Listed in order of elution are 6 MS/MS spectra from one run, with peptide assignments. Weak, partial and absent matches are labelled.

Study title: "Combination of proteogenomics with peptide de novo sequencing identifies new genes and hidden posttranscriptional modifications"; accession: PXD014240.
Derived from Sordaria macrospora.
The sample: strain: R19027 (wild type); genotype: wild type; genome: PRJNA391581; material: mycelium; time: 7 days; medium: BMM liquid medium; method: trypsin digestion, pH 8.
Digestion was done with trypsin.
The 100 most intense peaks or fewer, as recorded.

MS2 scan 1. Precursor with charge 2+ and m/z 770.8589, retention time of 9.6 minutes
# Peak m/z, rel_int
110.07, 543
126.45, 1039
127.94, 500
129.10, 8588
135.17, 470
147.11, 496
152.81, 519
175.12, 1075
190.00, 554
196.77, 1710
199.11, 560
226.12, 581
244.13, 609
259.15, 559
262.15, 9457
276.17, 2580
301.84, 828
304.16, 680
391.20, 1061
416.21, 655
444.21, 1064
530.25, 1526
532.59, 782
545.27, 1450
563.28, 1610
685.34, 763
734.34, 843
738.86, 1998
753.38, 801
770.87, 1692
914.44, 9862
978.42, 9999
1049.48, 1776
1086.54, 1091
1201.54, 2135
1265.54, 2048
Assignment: FKDTAPM[Oxidation]AANTN[Deamidated]SR - probable
Share of listed intensity explained: 62%
Cleavages seen: 7 of 13
Protein match: Uncharacterized protein (SMACR_08461, A0A8S8ZEN4)
Residues: 489-502
Taxon: Sordaria macrospora
Interpreted peaks: y1 = 175.12, KD internal = 244.13, b2-NH3 = 259.15, y2 = 262.15, b2 = 276.17, b3 = 391.20, b5-H2O = 545.27, b5 = 563.28, y7 = 734.34, precursor-CH4SO^2 = 738.86, y9-CH4SO = 914.44, y9 = 978.42, y10 = 1049.48, y12 = 1265.54

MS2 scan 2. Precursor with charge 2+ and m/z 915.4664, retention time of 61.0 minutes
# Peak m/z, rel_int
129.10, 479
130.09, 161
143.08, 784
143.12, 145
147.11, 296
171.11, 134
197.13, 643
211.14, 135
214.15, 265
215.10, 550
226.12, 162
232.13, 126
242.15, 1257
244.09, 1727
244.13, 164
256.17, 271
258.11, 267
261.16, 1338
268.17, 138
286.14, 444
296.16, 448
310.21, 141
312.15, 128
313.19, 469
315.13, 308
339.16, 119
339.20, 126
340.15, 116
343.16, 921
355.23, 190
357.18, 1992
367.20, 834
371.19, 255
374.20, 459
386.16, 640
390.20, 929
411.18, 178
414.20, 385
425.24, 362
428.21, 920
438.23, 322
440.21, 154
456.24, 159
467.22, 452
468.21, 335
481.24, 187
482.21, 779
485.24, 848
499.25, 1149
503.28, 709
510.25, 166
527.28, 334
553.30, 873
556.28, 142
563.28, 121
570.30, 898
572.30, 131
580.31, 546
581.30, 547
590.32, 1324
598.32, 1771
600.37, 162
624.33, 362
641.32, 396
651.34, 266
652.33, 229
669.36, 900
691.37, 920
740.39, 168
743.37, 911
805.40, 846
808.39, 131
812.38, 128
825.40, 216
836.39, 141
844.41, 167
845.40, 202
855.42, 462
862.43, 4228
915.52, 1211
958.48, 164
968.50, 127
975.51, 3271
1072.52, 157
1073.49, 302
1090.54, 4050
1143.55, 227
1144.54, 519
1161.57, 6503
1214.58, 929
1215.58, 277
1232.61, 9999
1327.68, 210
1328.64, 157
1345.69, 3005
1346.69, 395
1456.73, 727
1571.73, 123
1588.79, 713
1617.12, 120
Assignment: AAVDQLAADLGNTSLENK - secure
Share of listed intensity explained: 79%
Cleavages seen: 16 of 17
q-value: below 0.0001
Protein match: Polyadenylate-binding protein (SMACR_03445, A0A8S8ZXM2)
Residues: 7-24
Taxon: Sordaria macrospora
Interpreted peaks: y1-H2O = 129.10, y1-NH3 = 130.09, b2 = 143.08, AV-CO internal = 143.12, y1 = 147.11, AV internal = 171.11, a3 = 214.15, VD internal = 215.10, b3 = 242.15, DQ internal = 244.09, y2-NH3 = 244.13, LAA internal = 256.17, AAD internal = 258.11, y2 = 261.16, AVD internal = 286.14, QLA internal = 313.19, b4-H2O = 339.16, VDQ internal = 343.16, b4 = 357.18, LAAD internal = 371.19, y3 = 390.20, AVDQ internal = 414.20, DQLA internal = 428.21, VDQL internal = 456.24, b5-H2O = 467.22, b5-NH3 = 468.21, b5 = 485.24, y4 = 503.28, b6-H2O = 580.31, y11^2 = 581.30, y5 = 590.32, b6 = 598.32, b7-H2O = 651.34, b7-NH3 = 652.33, b7 = 669.36, y6 = 691.37, b8 = 740.39, y7 = 805.40, y8-H2O = 844.41, y8-NH3 = 845.40, b9 = 855.42, y8 = 862.43, y9-NH3 = 958.48, b10 = 968.50, y9 = 975.51, y10-H2O = 1072.52, y10 = 1090.54, y11-NH3 = 1144.54, y11 = 1161.57, y12 = 1232.61, y13-H2O = 1327.68, y13 = 1345.69, y13 isotope = 1346.69, y14-NH3 = 1456.73, y15 = 1588.79

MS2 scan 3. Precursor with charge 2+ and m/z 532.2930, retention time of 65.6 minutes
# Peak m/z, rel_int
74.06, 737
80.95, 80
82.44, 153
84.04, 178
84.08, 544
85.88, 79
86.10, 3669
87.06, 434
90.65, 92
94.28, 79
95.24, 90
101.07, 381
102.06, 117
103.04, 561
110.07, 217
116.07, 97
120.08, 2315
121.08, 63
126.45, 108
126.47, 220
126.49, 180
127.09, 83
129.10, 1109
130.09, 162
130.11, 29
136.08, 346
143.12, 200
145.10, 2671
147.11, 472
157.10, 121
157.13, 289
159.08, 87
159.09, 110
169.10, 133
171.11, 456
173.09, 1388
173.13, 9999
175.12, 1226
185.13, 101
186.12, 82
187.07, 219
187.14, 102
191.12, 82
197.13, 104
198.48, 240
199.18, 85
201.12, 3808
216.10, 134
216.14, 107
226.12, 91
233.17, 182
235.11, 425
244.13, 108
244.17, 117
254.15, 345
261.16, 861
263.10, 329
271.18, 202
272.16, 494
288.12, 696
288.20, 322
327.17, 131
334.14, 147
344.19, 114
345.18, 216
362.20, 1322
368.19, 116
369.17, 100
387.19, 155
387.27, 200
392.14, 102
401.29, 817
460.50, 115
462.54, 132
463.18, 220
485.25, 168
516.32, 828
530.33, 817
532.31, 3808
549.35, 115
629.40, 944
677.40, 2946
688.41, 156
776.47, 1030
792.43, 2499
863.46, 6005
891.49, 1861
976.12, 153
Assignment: SLADFEILR - secure
Share of listed intensity explained: 60%
Cleavages seen: 7 of 8
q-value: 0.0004
Protein match: cAMP-dependent protein kinase (SMACR_07080, A0A8S8ZHK5)
Residues: 219-227
Taxon: Sordaria macrospora
Interpreted peaks: E-H2O immonium = 84.04, L/I immonium = 86.10, E immonium = 102.06, F immonium = 120.08, F immonium isotope = 121.08, LA-CO internal = 157.13, AD-CO internal = 159.08, a2 = 173.13, y1 = 175.12, LA internal = 185.13, AD internal = 187.07, b2 = 201.12, DF-CO internal = 235.11, a3 = 244.17, b3-H2O = 254.15, DF internal = 263.10, y2-NH3 = 271.18, b3 = 272.16, y2 = 288.20, ADF internal = 334.14, b4-H2O = 369.17, b4 = 387.19, y3 = 401.29, ADFE internal = 463.18, y4 = 530.33, y5 = 677.40, y6 = 792.43, y7 = 863.46

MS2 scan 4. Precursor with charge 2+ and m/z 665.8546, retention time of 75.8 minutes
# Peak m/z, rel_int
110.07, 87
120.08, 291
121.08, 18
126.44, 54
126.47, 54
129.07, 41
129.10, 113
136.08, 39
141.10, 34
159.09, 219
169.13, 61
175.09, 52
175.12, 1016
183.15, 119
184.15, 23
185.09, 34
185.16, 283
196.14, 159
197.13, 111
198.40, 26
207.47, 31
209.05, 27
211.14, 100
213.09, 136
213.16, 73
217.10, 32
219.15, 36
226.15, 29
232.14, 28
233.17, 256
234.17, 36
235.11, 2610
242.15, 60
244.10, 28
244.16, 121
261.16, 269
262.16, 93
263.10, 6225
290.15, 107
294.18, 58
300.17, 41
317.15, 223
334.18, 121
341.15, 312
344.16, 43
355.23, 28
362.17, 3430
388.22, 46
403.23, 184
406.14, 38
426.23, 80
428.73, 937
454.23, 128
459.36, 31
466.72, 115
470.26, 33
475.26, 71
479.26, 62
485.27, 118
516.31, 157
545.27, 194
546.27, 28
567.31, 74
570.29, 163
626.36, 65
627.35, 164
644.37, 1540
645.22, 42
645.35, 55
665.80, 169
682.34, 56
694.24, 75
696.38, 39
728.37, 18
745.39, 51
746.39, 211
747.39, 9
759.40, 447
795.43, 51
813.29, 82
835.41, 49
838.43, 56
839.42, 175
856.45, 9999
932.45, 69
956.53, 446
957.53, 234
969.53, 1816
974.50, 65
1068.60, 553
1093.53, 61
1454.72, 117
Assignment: DFVIPDQIIDR - secure
Share of listed intensity explained: 86%
Cleavages seen: 9 of 10
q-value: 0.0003
Protein match: S-methyl-5'-thioadenosine phosphorylase (SMACR_06132, A0A8S8ZEG2)
Residues: 108-118
Taxon: Sordaria macrospora
Interpreted peaks: F immonium = 120.08, F immonium isotope = 121.08, y1 = 175.12, IP-CO internal = 183.15, IP-CO internal isotope = 184.15, PD-CO internal = 185.09, VI-CO internal = 185.16, IP internal = 211.14, PD internal = 213.09, VI internal = 213.16, a2 = 235.11, QI internal = 242.15, b2 = 263.10, y2 = 290.15, a3 = 334.18, PDQ internal = 341.15, b3-H2O = 344.16, QII internal = 355.23, b3 = 362.17, y3 = 403.23, y7^2 = 428.73, IPDQ internal = 454.23, DQII internal = 470.26, b4 = 475.26, y8^2 = 485.27, y4 = 516.31, PDQII internal = 567.31, y5-H2O = 626.36, y5-NH3 = 627.35, y5 = 644.37, PDQIID internal = 682.34, y6 = 759.40, y7-NH3 = 839.42, y7 = 856.45, y8 = 969.53, y9 = 1068.60

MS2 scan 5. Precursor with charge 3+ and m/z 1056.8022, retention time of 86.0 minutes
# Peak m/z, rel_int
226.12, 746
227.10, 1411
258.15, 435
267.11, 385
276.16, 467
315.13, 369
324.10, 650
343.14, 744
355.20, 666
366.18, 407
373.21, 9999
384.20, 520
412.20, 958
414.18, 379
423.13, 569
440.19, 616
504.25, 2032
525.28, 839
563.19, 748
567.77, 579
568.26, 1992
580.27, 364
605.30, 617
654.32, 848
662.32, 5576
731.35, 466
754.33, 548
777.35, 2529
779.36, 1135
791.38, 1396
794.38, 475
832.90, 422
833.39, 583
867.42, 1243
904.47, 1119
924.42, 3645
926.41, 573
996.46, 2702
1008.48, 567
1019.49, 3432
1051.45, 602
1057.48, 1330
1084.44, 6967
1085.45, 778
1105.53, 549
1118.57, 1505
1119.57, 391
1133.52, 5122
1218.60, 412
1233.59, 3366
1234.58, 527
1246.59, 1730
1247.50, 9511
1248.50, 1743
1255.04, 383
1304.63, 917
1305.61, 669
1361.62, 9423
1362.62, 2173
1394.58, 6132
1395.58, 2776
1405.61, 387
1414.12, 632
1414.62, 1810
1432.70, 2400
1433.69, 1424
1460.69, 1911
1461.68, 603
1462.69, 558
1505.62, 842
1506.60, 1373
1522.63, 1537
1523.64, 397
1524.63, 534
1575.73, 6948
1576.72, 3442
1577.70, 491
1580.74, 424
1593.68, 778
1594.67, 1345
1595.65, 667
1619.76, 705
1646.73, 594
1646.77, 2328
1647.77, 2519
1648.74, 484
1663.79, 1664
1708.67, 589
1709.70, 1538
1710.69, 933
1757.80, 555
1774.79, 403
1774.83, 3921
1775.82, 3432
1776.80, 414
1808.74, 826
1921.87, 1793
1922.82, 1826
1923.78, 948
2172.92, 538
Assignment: C[Pyro-carbamidomethyl]AKPGAWIEHLDVDAQFYC[Carbamidomethyl]FDGTMPEK - favoured
Interpreted peaks: PGA internal = 226.12, PE internal = 227.10, y2-H2O = 258.15, EH internal = 267.11, y2 = 276.16, DAQ internal = 315.13, YC[Carbamidomethyl] internal = 324.10, b3 = 343.14, y3-H2O = 355.20, HLD internal = 366.18, y3 = 373.21, a4 = 412.20, C[Carbamidomethyl]FD internal = 423.13, b4 = 440.19, y4 = 504.25, PGAWI internal = 525.28, b6 = 568.26, y5 = 605.30, PGAWIE internal = 654.32, y6 = 662.32, b7 = 754.33, y7 = 777.35, b14-H2O^2 = 779.36, b8 = 867.42, y8 = 924.42, b9 = 996.46, y9 = 1084.44, y9 isotope = 1085.45, a10 = 1105.53, b10 = 1133.52, a11 = 1218.60, b11 = 1246.59, y10 = 1247.50, y10 isotope = 1248.50, b12 = 1361.62, b12 isotope = 1362.62, y11 = 1394.58, y11 isotope = 1395.58, a13 = 1432.70, b13 = 1460.69, y12-NH3 = 1505.62, y12 = 1522.63, y12 isotope = 1523.64, b14 = 1575.73, b14 isotope = 1576.72, y13 = 1593.68, y13 isotope = 1594.67, b15 = 1646.77, b15 isotope = 1647.77, b16-NH3 = 1757.80, b16 = 1774.83, b16 isotope = 1775.82, b17 = 1921.87, y18 = 2172.92

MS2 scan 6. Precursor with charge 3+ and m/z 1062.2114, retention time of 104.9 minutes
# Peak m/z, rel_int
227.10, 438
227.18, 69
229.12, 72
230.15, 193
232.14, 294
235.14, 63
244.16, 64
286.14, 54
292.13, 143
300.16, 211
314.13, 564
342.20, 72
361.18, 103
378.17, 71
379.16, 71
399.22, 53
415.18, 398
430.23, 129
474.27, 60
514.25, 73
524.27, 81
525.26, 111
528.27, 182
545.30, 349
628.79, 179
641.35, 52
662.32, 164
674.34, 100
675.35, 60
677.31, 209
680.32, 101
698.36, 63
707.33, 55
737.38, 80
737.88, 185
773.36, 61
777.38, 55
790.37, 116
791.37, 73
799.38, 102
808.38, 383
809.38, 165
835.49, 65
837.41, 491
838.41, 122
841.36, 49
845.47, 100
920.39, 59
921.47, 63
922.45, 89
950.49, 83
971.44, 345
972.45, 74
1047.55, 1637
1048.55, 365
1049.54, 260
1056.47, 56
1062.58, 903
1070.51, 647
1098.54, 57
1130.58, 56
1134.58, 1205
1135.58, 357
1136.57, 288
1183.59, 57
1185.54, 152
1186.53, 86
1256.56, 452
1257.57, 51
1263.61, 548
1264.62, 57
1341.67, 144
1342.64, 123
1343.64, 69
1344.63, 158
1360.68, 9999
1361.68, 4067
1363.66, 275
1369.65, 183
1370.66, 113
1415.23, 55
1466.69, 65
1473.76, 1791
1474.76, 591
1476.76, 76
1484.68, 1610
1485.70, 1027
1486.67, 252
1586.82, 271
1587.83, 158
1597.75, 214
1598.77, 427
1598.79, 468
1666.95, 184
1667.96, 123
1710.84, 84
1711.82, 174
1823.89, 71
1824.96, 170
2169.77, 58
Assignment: TKAESYQYVDALDLILPESPIYEAIEGR picked at isotope +1 - secure
Share of listed intensity explained: 85%
Cleavages seen: 23 of 27
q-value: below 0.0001
Protein match: Uncharacterized protein (SMACR_08610, A0A8S8ZIB3)
Residues: 126-153
Taxon: Sordaria macrospora
Interpreted peaks: PE internal = 227.10, LI internal = 227.18, LD internal = 229.12, b2 = 230.15, y2 = 232.14, VDA internal = 286.14, YQ internal = 292.13, DAL internal = 300.16, PES internal = 314.13, LDL internal = 342.20, y3 = 361.18, YVD internal = 378.17, SYQ internal = 379.16, VDAL internal = 399.22, DALD internal = 415.18, b4 = 430.23, y4 = 474.27, y9^2 = 524.27, y5 = 545.30, b11^2 = 628.79, b6-H2O = 662.32, y6 = 674.34, b6 = 680.32, y13^2 = 737.38, y13^2 isotope = 737.88, b7-H2O = 790.37, b7-H2O isotope = 791.37, b14^2 = 799.38, b7 = 808.38, b7 isotope = 809.38, y7 = 837.41, y7 isotope = 838.41, y8 = 950.49, b8 = 971.44, b8 isotope = 972.45, y9 = 1047.55, y9 isotope = 1048.55, b9 = 1070.51, y10 = 1134.58, y10 isotope = 1135.58, b10 = 1185.54, b11 = 1256.56, b11 isotope = 1257.57, y11 = 1263.61, y11 isotope = 1264.62, a12 = 1341.67, y12-H2O = 1342.64, y12-H2O isotope = 1343.64, y12 = 1360.68, y12 isotope = 1361.68, b12 = 1369.65, b12 isotope = 1370.66, b13-H2O = 1466.69, y13 = 1473.76, y13 isotope = 1474.76, b26^2 = 1476.76, b13 = 1484.68, b13 isotope = 1485.70, y14 = 1586.82, y14 isotope = 1587.83, b14 = 1597.75, b15 = 1710.84